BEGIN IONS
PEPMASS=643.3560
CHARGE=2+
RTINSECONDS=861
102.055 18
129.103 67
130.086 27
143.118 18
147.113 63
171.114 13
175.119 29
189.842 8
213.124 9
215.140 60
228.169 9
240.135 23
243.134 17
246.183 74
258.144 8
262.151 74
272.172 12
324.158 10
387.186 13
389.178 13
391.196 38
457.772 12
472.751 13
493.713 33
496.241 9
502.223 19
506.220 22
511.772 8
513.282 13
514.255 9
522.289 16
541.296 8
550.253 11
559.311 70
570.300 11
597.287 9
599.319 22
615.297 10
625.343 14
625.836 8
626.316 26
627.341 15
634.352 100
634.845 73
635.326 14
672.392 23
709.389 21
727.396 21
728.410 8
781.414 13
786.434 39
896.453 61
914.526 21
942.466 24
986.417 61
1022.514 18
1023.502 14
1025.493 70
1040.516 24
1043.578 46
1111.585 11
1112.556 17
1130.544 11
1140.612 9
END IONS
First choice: EIEKNLPTDVK
How sure: very strong
Competing matches: none in contention
Calculated mass: 1284.6925 Da
Error: +3.8 ppm
Matched intensity: 55%
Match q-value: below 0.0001
Precursor neutral mass: 1284.697 Da
Order taken from the database: E1-I2, P7-D9
Explained peaks: 102.055 [a1] | 129.103 [y1-H2O] | 130.086 [y1-NH3] | 147.113 [y1] | 215.140 [a2] | 228.169 [y2-H2O] | 240.135 [internal-EK-H2O] | 243.134 [b2] | 246.183 [y2] | 258.144 [internal-EK] | 457.772 [y8^2+] | 513.282 [y9-H2O^2+] | 522.289 [y9^2+] | 541.296 [y5-H2O] | 559.311 [y5] | 570.300 [b10^2+] | 597.287 [b5-NH3] | 634.352 [p-H2O^2+] | 634.845 [p-NH3^2+] | 672.392 [y6] | 709.389 [b6-H2O] | 727.396 [b6] | 786.434 [y7] | 914.526 [y8] | 1022.514 [b9-H2O] | 1023.502 [b9-NH3] | 1040.516 [b9] | 1043.578 [y9]

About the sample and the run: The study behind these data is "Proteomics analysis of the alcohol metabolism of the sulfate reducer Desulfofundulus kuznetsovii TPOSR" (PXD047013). The sample is from Desulfofundulus sp. TPOSR. Conditions of this sample: strain: TPOSR (DSM 110707); genome: GCF_011393055.1; material: cells; treatment: lactate (20 mM) as electron donor; time: mid-exponential phase. Proteolytic enzyme: trypsin. Instrument used: Orbitrap Exploris 480. Fragmentation used: HCD.